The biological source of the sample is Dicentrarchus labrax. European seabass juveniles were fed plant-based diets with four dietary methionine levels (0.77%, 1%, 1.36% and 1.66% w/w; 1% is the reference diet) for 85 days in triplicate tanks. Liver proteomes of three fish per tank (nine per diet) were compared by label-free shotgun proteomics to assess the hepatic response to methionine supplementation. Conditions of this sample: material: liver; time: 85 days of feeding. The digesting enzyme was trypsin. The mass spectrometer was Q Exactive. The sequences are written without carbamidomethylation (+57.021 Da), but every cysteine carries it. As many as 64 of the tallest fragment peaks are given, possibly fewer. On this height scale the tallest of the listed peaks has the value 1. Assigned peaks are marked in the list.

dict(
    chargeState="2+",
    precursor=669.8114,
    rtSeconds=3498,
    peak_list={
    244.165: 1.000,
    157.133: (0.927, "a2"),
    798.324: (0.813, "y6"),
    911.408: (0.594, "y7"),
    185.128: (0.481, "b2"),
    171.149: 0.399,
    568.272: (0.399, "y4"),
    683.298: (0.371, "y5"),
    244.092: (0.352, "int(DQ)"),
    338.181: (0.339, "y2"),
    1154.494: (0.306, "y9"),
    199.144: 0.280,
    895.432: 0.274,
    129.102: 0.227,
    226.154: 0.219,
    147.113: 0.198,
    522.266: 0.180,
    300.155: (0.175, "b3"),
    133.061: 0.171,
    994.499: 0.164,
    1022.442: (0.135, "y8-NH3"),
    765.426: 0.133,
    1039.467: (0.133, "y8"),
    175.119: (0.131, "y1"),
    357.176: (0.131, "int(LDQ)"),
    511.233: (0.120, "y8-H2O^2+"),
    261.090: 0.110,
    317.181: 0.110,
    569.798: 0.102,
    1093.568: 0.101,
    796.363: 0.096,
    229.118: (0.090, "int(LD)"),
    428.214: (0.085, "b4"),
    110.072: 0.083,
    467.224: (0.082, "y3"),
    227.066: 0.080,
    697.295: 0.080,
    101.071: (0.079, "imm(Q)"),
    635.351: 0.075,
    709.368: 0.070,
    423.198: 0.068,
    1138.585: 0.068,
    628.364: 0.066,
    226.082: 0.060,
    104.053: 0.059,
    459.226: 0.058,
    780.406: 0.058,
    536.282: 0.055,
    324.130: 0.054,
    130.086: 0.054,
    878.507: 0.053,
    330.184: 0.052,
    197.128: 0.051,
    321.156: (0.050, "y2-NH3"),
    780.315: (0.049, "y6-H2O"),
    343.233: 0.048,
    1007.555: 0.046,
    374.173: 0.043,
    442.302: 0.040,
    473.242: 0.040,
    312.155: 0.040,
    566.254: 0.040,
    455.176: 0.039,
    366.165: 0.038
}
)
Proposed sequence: ALDQLDDTEYR
ID confidence: 0.99
Mods: none
Formula: C56H87N15O23
Precursor mass error: -1.3 ppm
Bond coverage: 9 of 10
From protein: Apolipoprotein A-I (LOC127362115, A0A8P4GDQ8)
Residues the ladder does not order: A1-L2
Likely interfering peptide: VVMELHADVVPK/2 at m/z 668.87, with 147.113 = y1, 199.144 = b2, 244.165 = y2, 330.184 = b3, 343.233 = y3, 442.302 = y4, 459.226 = b4, 628.364 = y6, 709.368 = b6, 765.426 = y7, 780.406 = b7, 878.507 = y8, 895.432 = b8, 994.499 = b9, 1007.555 = y9, 1093.568 = b10, 1138.585 = y10